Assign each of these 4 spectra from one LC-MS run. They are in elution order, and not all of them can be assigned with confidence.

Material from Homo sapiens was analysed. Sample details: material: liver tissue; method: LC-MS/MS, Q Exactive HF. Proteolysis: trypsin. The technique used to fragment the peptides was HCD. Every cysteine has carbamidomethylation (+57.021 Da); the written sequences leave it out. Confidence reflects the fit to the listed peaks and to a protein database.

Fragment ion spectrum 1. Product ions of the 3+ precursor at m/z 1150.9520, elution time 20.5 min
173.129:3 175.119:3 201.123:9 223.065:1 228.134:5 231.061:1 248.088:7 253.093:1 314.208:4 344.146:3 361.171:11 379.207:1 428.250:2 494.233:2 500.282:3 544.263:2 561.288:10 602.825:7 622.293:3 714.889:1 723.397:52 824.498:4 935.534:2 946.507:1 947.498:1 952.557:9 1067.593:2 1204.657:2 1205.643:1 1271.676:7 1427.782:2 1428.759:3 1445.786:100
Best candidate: TVINDPSYKENIM(ox)KLSRIQHDQPVKPLDR
Probability correct: 0.90
Peak identities: 175.119 -> y1; 500.282 -> y4; 824.498 -> y7; 952.557 -> y8; 1067.593 -> y9; 602.825 -> y10²⁺; 1445.786 -> y12; 723.397 -> y12²⁺; 201.123 -> b2; 314.208 -> b3; 428.250 -> b4; 935.534 -> y8-NH3; 1427.782 -> y12-H2O; 1428.759 -> y12-NH3; 714.889 -> y12-NH3²⁺; 173.129 -> a2; 228.134 -> int. IN; 253.093 -> int. HD; 379.207 -> int. IQH; 494.233 -> int. IQHD

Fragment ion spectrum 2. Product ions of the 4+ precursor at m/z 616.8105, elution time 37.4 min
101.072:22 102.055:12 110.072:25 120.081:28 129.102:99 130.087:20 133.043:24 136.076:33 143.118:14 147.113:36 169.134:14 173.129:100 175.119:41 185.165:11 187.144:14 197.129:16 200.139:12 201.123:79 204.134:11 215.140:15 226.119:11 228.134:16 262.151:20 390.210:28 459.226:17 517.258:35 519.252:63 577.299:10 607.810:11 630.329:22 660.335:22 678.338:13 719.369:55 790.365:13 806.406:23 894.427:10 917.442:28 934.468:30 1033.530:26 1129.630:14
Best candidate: KCEVLCSQSN(deam)KPVTLTVEQSR
Probability correct: 0.55
Lower-ranked matches: KCEVLCSQ(deam)SNKPVTLTVEQSR, 0.30; anything else, 0.15
Localization is not certain.
Peak identities (best match): 175.119 -> y1; 262.151 -> y2; 390.210 -> y3; 519.252 -> y4; 719.369 -> y6; 1129.630 -> y10; 630.329 -> b5; 790.365 -> b6; 101.072 -> immonium Q; 102.055 -> immonium E; 133.043 -> immonium C(cam)

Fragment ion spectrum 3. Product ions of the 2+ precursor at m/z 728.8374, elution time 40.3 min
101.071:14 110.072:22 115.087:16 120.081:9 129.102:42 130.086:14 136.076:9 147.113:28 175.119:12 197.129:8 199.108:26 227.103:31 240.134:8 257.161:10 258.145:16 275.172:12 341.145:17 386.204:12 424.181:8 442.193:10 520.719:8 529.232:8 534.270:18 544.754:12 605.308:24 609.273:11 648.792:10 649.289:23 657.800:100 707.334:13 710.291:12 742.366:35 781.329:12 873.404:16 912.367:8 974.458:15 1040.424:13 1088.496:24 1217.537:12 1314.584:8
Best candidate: (carb)-VPENTMHAMQQK
Probability correct: 0.99
Peak identities: 147.113 -> y1; 275.172 -> y2; 534.270 -> y4; 605.308 -> y5; 742.366 -> y6; 873.404 -> y7; 974.458 -> y8; 1088.496 -> y9; 544.754 -> y9²⁺; 1217.537 -> y10; 609.273 -> y10²⁺; 1314.584 -> y11; 657.800 -> y11²⁺; 240.134 -> b2; 129.102 -> y1-H2O; 130.086 -> y1-NH3; 257.161 -> y2-H2O; 258.145 -> y2-NH3; 386.204 -> y3-NH3; 648.792 -> y11-H2O²⁺; 649.289 -> y11-NH3²⁺; 115.087 -> a1; 199.108 -> int. PE-CO; 227.103 -> int. PE; 341.145 -> int. PEN; 442.193 -> int. PENT; 710.291 -> int. PENTMH; 101.071 -> immonium Q; 110.072 -> immonium H

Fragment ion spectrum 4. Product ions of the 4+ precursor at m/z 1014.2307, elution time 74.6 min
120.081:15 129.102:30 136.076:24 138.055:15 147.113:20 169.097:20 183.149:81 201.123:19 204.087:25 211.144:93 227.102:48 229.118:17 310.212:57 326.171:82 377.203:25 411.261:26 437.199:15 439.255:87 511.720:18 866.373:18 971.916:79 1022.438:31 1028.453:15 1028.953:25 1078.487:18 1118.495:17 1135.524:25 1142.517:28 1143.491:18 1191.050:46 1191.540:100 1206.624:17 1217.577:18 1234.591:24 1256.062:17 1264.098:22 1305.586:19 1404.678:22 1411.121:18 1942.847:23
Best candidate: YASICQQNGLVPIVEPEVIPDGDHDLEHCQYVTEK as its M+1 isotope
Probability correct: 0.70
Lower-ranked matches: YASICQQNGLVPIVEPEVIPDGDHDLEHCQ(deam)YVTEK, 0.20
A deamidated peptide is hard to tell from a heavier isotope of the unmodified one.
Peak identities (best match): 147.113 -> y1; 377.203 -> y3; 1942.847 -> y16; 971.916 -> y16²⁺; 1028.453 -> y17²⁺; 1142.517 -> y19²⁺; 1191.050 -> y20²⁺; 1022.438 -> b9; 1135.524 -> b10; 1234.591 -> b11; 129.102 -> y1-H2O; 1118.495 -> b10-NH3; 1217.577 -> b11-NH3; 310.212 -> int. LVP; 326.171 -> int. VEP; 439.255 -> int. PIVE; 136.076 -> immonium Y; 1028.953 -> y17²⁺+i